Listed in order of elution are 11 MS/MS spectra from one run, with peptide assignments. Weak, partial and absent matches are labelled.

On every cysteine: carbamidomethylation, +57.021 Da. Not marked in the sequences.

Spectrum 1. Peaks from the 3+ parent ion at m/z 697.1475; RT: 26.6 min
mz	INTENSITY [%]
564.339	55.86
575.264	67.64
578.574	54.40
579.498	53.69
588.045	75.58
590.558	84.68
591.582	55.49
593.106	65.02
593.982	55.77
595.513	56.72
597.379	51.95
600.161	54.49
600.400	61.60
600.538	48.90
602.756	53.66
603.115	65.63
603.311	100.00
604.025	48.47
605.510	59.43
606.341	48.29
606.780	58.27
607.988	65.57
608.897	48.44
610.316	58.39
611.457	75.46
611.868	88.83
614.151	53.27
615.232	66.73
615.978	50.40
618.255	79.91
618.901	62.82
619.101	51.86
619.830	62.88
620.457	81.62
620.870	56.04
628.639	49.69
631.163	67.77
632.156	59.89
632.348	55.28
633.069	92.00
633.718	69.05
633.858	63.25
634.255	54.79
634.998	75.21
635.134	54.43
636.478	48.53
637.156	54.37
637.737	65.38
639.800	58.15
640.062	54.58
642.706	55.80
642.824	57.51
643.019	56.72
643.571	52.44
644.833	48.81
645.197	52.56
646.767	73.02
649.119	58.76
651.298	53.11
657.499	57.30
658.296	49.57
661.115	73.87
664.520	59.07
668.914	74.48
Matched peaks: -
Likeliest peptide: no confident match

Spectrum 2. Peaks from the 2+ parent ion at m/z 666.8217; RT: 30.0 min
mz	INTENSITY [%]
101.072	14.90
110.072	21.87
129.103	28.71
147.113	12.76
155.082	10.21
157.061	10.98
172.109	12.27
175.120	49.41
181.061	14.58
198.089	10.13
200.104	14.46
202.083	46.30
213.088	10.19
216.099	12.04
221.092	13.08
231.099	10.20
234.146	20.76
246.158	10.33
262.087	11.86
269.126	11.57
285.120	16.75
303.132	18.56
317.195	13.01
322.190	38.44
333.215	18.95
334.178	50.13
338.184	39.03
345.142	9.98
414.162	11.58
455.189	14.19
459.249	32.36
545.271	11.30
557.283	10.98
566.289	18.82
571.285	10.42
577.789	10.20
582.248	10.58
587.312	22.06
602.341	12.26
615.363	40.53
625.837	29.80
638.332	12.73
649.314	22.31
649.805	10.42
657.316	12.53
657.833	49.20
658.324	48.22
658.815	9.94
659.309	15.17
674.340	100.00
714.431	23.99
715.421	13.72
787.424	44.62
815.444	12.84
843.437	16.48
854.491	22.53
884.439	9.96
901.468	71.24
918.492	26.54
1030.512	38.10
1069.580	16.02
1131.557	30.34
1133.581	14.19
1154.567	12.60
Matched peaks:
- imm. Q, 101.072
- imm. H, 110.072
- y_1+, 175.120
- internal-NT-H2O, 198.089
- b_2+, 202.083
- internal-TE-H2O, 213.088
- internal-NT, 216.099
- internal-TE, 231.099
- b_3-H2O+, 285.120
- b_3+, 303.132
- y_2+, 322.190
- internal-NTE, 345.142
- b_4-H2O+, 414.162
- y_3+, 459.249
- y_9-H2O++, 557.283
- y_9++, 566.289
- y_4+, 587.312
- y_5-NH3+, 657.316
- b_6+, 659.309
- y_5+, 674.340
- y_6+, 787.424
- y_7-NH3+, 884.439
- y_7+, 901.468
- y_8+, 1030.512
- y_9+, 1131.557
Likeliest peptide: SNTENLSQHFR
Probability: 0.99
Mass error: +5.3 ppm
Taxon: Homo sapiens
Apparently also in the isolation window: QASQGM(+15.99)VGQLAAR, charge 2, m/z 666.85; its peaks: b_2+ 200.104, y_2+ 246.158, y_3+ 317.195, y_6+ 615.363, y_7+ 714.431, y_9+ 918.492, y_11+ 1133.581

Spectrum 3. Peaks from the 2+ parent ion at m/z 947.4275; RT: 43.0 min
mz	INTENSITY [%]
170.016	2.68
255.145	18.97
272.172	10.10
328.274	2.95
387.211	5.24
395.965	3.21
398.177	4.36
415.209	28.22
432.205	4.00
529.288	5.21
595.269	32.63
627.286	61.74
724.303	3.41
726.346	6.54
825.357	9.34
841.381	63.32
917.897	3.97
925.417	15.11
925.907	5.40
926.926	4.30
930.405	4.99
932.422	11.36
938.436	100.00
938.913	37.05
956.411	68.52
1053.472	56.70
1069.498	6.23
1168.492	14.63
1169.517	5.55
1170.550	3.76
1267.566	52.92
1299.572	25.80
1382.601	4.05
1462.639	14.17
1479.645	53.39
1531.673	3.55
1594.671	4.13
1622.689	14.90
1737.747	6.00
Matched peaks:
- y_2-NH3+, 255.145
- y_2+, 272.172
- a_4+, 387.211
- b_4-NH3+, 398.177
- b_4+, 415.209
- y_3+, 432.205
- y_4+, 595.269
- b_6+, 627.286
- y_5+, 724.303
- b_7+, 726.346
- y_6+, 825.357
- b_8+, 841.381
- y_7+, 938.436
- precursor-NH3++, 938.913
- b_9+, 956.411
- y_8+, 1053.472
- b_10+, 1069.498
- y_9+, 1168.492
- b_11+, 1170.550
- y_10+, 1267.566
- b_12+, 1299.572
- y_11+, 1382.601
- b_13+, 1462.639
- y_12+, 1479.645
- b_14+, 1622.689
Likeliest peptide: SGNRPDVDDITEYCPR
Probability: 0.99
Mass error: +4.3 ppm
Taxon: Homo sapiens

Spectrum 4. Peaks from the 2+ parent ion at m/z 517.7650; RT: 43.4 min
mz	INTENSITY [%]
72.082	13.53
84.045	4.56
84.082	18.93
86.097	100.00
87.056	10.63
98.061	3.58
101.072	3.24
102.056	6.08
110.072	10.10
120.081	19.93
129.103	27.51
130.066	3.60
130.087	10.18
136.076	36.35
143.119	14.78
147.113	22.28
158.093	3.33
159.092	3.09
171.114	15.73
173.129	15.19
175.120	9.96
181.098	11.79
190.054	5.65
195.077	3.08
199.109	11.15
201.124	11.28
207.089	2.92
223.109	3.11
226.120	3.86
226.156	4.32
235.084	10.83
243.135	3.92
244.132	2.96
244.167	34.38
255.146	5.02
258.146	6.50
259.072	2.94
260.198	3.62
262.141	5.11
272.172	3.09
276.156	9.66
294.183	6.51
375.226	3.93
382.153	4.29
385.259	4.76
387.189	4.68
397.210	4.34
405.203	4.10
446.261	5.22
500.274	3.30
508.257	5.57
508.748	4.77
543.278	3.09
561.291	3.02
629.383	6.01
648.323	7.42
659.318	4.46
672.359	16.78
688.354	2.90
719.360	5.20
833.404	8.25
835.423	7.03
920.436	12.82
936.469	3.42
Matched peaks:
- imm. E-H2O, 84.045
- imm. K-NH3, 84.082
- imm. E, 102.056
- y_1-NH3+, 158.093
- y_1+, 175.120
- b_2+, 258.146
- precursor-H2O++, 508.748
- y_4-H2O+, 543.278
- y_4+, 561.291
Likeliest peptide: KEDTEKER
Probability: 0.55
Next best: SDALNSAIDK picked at isotope +1 (0.20)
More than one sequence is compatible with the scan.

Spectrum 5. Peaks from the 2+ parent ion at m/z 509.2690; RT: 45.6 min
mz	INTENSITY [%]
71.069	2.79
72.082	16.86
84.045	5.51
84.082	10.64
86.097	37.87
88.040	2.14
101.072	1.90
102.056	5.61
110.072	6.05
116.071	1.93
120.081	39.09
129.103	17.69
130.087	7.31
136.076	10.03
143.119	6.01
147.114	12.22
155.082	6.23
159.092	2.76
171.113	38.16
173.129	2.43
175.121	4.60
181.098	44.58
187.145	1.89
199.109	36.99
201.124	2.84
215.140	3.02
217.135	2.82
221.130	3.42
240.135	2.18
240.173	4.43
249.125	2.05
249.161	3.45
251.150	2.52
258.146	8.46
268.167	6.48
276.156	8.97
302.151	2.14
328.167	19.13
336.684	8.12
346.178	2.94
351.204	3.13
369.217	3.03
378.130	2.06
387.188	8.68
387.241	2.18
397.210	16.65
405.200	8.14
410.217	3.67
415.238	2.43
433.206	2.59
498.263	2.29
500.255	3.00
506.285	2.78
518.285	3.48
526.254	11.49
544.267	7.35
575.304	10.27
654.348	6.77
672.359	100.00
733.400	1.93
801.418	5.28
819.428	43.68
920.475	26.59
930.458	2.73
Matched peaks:
- imm. E-H2O, 84.045
- imm. K-NH3, 84.082
- imm. L/I, 86.097
- imm. E, 102.056
- imm. F, 120.081
- y_1-H2O+, 129.103
- y_1-NH3+, 130.087
- y_1+, 147.114
- internal-PG, 155.082
- a_2+, 171.113
- b_2-H2O+, 181.098
- b_2+, 199.109
- internal-TF-CO, 221.130
- internal-TF, 249.125
- y_2-H2O+, 258.146
- internal-PGI, 268.167
- y_2+, 276.156
- internal-FPG, 302.151
- b_3-H2O+, 328.167
- y_6++, 336.684
- b_3+, 346.178
- y_3-H2O+, 387.188
- internal-PGIE, 397.210
- y_3+, 405.200
- y_7++, 410.217
- internal-FPGI, 415.238
- b_5+, 500.255
- y_4+, 518.285
- internal-PGIEE, 526.254
- y_5+, 575.304
- y_6-H2O+, 654.348
- y_6+, 672.359
- y_7-H2O+, 801.418
- y_7+, 819.428
- y_8+, 920.475
Likeliest peptide: PTFPGIEEK
Probability: 0.90
Mass error: +5.5 ppm

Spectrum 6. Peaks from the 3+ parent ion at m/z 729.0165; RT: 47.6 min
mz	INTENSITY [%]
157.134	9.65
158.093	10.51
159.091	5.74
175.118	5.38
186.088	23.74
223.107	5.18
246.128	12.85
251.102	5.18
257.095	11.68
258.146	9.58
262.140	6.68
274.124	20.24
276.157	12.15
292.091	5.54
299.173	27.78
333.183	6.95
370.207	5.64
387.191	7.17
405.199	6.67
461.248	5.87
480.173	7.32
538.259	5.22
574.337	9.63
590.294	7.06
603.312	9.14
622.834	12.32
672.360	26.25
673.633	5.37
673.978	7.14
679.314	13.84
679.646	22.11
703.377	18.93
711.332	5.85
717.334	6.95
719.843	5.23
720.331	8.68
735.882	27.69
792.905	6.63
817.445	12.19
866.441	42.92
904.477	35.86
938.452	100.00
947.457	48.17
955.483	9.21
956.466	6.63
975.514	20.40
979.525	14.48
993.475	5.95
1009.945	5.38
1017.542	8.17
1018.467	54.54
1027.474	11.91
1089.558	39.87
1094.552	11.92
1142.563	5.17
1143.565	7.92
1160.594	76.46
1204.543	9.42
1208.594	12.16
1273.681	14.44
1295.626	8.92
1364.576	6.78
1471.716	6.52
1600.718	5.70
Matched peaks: -
Likeliest peptide: no confident match
Seems to contain ions of: NAIANASTLAEVER, charge 2, m/z 729.89; its peaks: y_1+ 175.118, b_2+ 186.088, b_3+ 299.173, b_4+ 370.207, y_5+ 603.312, y_7+ 817.445, y_8+ 904.477, y_9+ 975.514, y_10+ 1089.558, y_11+ 1160.594, y_12+ 1273.681

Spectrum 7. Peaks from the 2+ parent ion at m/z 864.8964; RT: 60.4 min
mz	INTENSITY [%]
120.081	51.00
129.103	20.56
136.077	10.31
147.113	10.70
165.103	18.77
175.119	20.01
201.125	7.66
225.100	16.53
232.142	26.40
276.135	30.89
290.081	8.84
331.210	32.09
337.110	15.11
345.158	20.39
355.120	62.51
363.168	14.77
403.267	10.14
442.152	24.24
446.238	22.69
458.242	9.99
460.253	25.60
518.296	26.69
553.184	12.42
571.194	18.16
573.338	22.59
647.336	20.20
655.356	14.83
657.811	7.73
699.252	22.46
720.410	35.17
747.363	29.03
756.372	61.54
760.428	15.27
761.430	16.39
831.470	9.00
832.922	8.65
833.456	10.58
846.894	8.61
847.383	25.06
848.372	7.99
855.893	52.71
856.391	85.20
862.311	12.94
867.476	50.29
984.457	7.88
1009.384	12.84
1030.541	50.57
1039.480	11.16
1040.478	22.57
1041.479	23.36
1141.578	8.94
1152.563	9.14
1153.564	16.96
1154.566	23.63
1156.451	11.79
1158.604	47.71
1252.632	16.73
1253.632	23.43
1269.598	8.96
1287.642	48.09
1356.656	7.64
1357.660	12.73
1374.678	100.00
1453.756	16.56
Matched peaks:
- imm. F, 120.081
- imm. Y, 136.077
- y_1+, 175.119
- internal-HS, 225.100
- y_2+, 232.142
- y_3+, 331.210
- b_3-H2O+, 337.110
- b_3+, 355.120
- b_4+, 442.152
- y_4+, 460.253
- b_5-H2O+, 553.184
- b_5+, 571.194
- y_5+, 573.338
- b_6+, 699.252
- y_6+, 720.410
- y_12-H2O++, 747.363
- y_12++, 756.372
- precursor-H2O++, 855.893
- precursor-NH3++, 856.391
- b_7+, 862.311
- y_7+, 867.476
- b_8+, 1009.384
- y_8+, 1030.541
- y_9-NH3+, 1141.578
- b_9+, 1156.451
- y_9+, 1158.604
- y_10+, 1287.642
- y_11-H2O+, 1356.656
- y_11-NH3+, 1357.660
- y_11+, 1374.678
Likeliest peptide: CGHSEQYFFLEVGR
Probability: 0.99
Mass error: +3.3 ppm
Taxon: Homo sapiens

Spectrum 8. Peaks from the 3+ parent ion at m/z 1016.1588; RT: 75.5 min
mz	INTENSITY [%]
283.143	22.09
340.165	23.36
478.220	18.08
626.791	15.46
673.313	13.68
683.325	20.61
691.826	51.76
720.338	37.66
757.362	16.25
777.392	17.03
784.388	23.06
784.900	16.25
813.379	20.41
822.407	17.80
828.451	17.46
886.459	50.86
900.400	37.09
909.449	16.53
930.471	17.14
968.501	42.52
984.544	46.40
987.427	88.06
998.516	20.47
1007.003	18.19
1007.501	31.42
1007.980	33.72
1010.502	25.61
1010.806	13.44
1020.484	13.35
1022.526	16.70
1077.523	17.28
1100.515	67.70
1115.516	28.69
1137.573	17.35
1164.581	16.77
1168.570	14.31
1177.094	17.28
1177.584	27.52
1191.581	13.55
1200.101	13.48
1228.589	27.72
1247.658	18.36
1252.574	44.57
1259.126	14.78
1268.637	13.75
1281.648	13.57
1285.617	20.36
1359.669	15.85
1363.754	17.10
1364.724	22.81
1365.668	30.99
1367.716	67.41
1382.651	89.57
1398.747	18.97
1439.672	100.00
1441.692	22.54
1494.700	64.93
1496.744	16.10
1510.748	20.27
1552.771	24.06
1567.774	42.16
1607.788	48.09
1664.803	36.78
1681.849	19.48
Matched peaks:
- internal-PGQ, 283.143
- internal-GPGQ, 340.165
- y_4+, 478.220
- b_11++, 626.791
- b_12++, 683.325
- y_13++, 691.826
- y_14++, 720.338
- y_7+, 813.379
- b_7+, 822.407
- y_8+, 900.400
- b_8+, 909.449
- y_9+, 987.427
- b_9+, 1022.526
- y_10+, 1100.515
- y_11+, 1228.589
- b_11+, 1252.574
- y_12+, 1285.617
- b_12+, 1365.668
- y_13+, 1382.651
- y_14+, 1439.672
- b_27-H2O++, 1441.692
- b_13+, 1494.700
- y_15+, 1552.771
- b_14+, 1607.788
- b_15+, 1664.803
Likeliest peptide: KISENSYSLDDLEIGPGQLSSSTFDSEK
Probability: 0.90
Mass error: +8.0 ppm
Taxon: Homo sapiens

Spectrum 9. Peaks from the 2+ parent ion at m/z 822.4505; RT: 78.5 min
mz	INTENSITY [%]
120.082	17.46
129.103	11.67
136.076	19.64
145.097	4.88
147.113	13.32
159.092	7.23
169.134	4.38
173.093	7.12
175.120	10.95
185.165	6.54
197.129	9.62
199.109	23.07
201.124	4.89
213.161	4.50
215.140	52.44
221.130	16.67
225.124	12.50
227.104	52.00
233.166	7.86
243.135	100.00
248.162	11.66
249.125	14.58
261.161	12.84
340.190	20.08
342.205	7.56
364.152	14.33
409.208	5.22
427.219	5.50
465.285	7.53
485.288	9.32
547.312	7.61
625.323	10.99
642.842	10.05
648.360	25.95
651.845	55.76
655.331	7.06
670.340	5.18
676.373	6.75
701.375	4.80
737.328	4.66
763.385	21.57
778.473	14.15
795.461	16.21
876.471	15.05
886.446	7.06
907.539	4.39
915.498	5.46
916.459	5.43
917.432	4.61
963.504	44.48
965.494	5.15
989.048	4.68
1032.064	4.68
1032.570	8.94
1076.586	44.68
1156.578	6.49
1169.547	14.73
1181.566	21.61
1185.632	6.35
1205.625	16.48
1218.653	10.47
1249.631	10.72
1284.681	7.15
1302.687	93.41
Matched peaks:
- y_1-H2O+, 129.103
- y_1+, 147.113
- internal-VP-CO, 169.134
- internal-LV-CO, 185.165
- internal-VP, 197.129
- internal-PE-CO, 199.109
- internal-LS, 201.124
- internal-LV, 213.161
- a_2+, 215.140
- b_2-H2O+, 225.124
- internal-PE, 227.104
- b_2+, 243.135
- internal-PEL, 340.190
- b_3+, 342.205
- internal-PELS, 427.219
- y_5+, 547.312
- y_12-H2O++, 642.842
- y_6+, 648.360
- y_12++, 651.845
- internal-PELSLD, 655.331
- y_13++, 701.375
- y_7+, 763.385
- y_8+, 876.471
- y_9+, 963.504
- y_10+, 1076.586
- y_11+, 1205.625
- y_12-H2O+, 1284.681
- y_12+, 1302.687
Likeliest peptide: ELVPELSLDTGTLEK
Probability: 0.99
Mass error: +12.1 ppm
Taxon: Homo sapiens

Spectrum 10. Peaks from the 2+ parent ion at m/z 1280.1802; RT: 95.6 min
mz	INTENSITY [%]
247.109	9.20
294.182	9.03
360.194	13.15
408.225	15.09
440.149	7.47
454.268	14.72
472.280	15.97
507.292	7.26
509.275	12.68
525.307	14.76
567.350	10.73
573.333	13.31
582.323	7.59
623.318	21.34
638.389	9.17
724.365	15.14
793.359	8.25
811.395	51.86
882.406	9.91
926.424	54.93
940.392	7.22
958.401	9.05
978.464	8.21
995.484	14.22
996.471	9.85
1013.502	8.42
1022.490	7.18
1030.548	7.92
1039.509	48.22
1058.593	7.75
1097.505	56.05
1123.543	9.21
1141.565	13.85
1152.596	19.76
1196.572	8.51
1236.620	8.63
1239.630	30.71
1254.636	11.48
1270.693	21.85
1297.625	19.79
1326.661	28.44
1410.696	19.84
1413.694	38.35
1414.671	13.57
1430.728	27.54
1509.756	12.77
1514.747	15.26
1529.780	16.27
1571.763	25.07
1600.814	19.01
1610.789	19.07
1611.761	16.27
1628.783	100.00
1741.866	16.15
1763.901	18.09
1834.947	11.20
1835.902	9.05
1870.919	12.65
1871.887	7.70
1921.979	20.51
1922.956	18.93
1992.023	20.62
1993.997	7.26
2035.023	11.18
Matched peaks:
- b_5-H2O+, 408.225
- y_4-H2O+, 454.268
- y_4+, 472.280
- b_6-H2O+, 507.292
- b_6+, 525.307
- internal-PGSLVI, 567.350
- y_5+, 573.333
- b_7+, 638.389
- b_11+, 1030.548
- y_10+, 1058.593
- y_12+, 1270.693
- y_13-NH3+, 1413.694
- y_13+, 1430.728
- y_14+, 1529.780
- y_15+, 1600.814
- y_16+, 1763.901
- y_17+, 1834.947
- y_18+, 1921.979
- y_19+, 2035.023
Likeliest peptide: APGSLVISAYAVCPDITATVTPDLK
Probability: 0.90
Mass error: +6.1 ppm
Taxon: Homo sapiens
Apparently also in the isolation window: YTIYNSTGIQIGAYNYM(+15.99)EIGGTSSSLLDSTNTNFK, charge 3, m/z 1280.61; its peaks: y_2+ 294.182, y_4+ 509.275, y_5+ 623.318, y_6+ 724.365, y_7+ 811.395, y_8+ 926.424, b_9+ 1013.502, y_9+ 1039.509, b_10+ 1141.565, y_10+ 1152.596, y_11+ 1239.630, b_11+ 1254.636, y_12+ 1326.661, y_14+ 1514.747, y_15+ 1571.763, y_16+ 1628.783, y_17+ 1741.866, y_18+ 1870.919

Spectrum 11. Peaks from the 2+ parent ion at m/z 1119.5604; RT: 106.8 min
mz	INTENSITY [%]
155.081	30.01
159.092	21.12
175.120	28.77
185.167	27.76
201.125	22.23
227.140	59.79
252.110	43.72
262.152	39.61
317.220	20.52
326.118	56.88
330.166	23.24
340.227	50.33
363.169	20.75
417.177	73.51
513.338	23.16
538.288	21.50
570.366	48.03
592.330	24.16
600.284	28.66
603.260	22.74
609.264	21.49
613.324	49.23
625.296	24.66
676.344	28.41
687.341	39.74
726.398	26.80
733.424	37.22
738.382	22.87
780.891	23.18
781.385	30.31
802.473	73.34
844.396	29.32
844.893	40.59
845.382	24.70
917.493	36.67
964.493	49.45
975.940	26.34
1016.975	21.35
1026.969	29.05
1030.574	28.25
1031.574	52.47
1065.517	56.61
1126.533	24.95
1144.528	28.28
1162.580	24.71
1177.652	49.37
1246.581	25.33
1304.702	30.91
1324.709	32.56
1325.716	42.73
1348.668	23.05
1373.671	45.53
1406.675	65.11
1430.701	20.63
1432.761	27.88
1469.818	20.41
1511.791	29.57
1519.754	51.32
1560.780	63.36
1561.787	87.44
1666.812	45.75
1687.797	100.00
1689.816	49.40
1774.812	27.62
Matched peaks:
- y_1+, 175.120
- b_3+, 330.166
- y_5+, 676.344
- y_8+, 1031.574
- y_9+, 1162.580
- y_11+, 1406.675
- y_12+, 1519.754
- y_13+, 1666.812
Likeliest peptide: IESLEFLDEMELLEQLMR
Probability: 0.90
Mass error: +4.6 ppm
Taxon: Homo sapiens

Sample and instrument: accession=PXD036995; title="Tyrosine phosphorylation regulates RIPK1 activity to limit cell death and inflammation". The material is from Homo sapiens. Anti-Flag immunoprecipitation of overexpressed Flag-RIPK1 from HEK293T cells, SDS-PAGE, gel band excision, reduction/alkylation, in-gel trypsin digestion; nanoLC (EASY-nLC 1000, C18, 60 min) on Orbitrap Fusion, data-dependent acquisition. Conditions of this sample: strain: HEK293T; material: cells; genotype: overexpression of Flag-tagged human RIPK1; treatment: anti-Flag pull-down of Flag-RIPK1; extract: anti-Flag immunoprecipitate, in-gel tryptic digest. enzyme=trypsin. Instrument: Orbitrap Fusion; fragmentation: HCD.